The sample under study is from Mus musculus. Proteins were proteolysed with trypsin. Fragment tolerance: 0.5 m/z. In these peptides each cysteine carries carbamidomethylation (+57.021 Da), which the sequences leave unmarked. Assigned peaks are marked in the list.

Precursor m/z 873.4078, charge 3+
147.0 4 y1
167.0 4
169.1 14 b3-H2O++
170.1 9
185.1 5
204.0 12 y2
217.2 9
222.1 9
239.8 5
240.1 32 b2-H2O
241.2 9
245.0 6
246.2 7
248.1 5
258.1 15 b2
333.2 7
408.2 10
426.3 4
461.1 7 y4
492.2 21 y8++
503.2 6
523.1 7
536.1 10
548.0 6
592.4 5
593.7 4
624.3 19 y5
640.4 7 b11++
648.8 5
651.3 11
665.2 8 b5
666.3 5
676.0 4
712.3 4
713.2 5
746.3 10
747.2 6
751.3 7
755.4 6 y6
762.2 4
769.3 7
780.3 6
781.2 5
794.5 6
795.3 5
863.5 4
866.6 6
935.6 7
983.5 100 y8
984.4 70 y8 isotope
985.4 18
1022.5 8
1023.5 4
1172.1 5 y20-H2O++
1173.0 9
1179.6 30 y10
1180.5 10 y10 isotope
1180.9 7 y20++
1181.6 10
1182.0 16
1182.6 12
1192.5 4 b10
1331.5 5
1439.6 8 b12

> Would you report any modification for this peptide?
No modification to report.

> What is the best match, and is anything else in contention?
KEPFYKVDGQSCPVPMMYQEGK
Estimated confidence: 0.99

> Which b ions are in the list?
b2, b5, b10, b11 and b12.